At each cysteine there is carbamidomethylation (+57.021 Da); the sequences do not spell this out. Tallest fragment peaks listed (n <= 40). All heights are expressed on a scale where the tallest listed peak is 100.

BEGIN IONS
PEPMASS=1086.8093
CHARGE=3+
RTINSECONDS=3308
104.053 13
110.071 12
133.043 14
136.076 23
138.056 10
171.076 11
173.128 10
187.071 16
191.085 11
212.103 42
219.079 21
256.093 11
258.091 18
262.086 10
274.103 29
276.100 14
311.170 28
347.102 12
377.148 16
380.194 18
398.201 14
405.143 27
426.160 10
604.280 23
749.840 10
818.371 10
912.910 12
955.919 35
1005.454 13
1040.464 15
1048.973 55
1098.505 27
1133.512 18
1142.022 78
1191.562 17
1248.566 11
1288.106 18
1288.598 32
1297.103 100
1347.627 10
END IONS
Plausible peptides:
1. MSGECTPNVSVSVSTSHTSMSGSSSR(me)GGGSGGGR	very low
Observed mass: 3257.406 Da
Explained peaks:
604.280: y8
749.840: y17++
818.371: y18++
955.919: y21++
1005.454: y22++
1048.973: y23++
1098.505: y24++
1142.022: y25++
1191.562: y26++
1248.566: y27++
1297.103: y28++
1347.627: y29++
219.079: b2
276.100: b3
405.143: b4
1040.464: y23-NH3++
1133.512: y25-NH3++
1288.106: y28-H2O++
1288.598: y28-NH3++
258.091: b3-H2O
191.085: a2
377.148: a4
187.071: int. GE
212.103: int. PN
256.093: int. SGE-H2O
262.086: int. CT
274.103: int. SGE
311.170: int. PNV
347.102: int. GEC
398.201: int. PNVS
104.053: immonium M
110.071: immonium H
133.043: immonium C(cam)

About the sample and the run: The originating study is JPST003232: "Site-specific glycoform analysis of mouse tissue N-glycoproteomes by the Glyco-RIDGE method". Source organism: Mus musculus. Sample details: material: stomach. Proteins were digested with trypsin. The measurements were made on LTQ Orbitrap Velos.